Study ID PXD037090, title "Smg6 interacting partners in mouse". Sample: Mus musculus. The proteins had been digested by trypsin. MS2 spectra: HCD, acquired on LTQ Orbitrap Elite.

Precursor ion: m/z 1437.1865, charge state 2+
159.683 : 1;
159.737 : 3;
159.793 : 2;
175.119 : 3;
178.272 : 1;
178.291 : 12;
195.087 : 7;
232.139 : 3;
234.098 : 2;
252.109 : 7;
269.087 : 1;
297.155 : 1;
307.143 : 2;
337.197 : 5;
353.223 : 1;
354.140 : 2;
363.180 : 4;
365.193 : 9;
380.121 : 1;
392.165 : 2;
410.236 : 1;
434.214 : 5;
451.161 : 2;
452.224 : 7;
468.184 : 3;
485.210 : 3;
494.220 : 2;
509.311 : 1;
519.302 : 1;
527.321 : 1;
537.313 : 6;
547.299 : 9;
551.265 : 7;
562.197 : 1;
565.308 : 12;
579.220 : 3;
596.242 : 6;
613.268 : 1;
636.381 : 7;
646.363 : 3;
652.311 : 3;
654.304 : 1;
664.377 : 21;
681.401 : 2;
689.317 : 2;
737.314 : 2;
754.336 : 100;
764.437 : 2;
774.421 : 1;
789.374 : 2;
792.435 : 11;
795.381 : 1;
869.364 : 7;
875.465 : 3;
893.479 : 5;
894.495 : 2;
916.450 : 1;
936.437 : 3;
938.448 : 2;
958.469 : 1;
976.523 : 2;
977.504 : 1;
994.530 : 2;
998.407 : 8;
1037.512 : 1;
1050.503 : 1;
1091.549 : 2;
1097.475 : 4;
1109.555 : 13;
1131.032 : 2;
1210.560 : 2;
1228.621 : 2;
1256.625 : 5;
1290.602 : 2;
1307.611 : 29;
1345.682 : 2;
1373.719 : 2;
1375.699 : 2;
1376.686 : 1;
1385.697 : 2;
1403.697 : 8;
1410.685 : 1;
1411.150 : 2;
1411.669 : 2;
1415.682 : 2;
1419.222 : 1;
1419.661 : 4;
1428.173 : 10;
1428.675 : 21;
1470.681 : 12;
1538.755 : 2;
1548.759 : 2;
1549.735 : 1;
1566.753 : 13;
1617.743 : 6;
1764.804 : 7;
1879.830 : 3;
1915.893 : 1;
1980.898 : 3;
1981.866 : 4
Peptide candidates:
* HGGLSLVQTTDFFYPLVEDPYMMGR | confident, 99%
Elemental formula: C131H193N31O38S2 | Mass error: +0.7 ppm | Intensity explained: 78% | Residues the ladder does not order: H1-G2, P20-Y21
Identified fragments:
y1 175.119
y2 232.139
y3 363.180
y4 494.220
y6 754.336
y7 869.364
y8 998.407
y9 1097.475
y10 1210.560
y11 1307.611
y12 1470.681
y13 1617.743
y14 1764.804
y15 1879.830
y16 1980.898
b2 195.087
b3 252.109
b4 365.193
b5 452.224
b6 565.308
b7 664.377
b8 792.435
b9 893.479
b10 994.530
b11 1109.555
b12 1256.625
b13 1403.697
b14 1566.753
y6-NH3 737.314
b3-H2O 234.098
b5-H2O 434.214
b6-H2O 547.299
b7-H2O 646.363
b8-H2O 774.421
b9-H2O 875.465
b10-H2O 976.523
b10-NH3 977.504
b11-H2O 1091.549
b14-H2O 1548.759
b14-NH3 1549.735
a4 337.197
a6 537.313
a7 636.381
a8 764.437
a13 1375.699
a14 1538.755
p-H2O^2 1428.173
p-NH3^2 1428.675
internal PYM 392.165
Another precursor seems to contribute: QAGNNQPFTLDDVQYMIFHTPFC(cam)K/2 at m/z 1436.17, with y2 307.143, b5 485.210, y4 551.265, b6 613.268, y5 652.311, y6 789.374, y7 936.437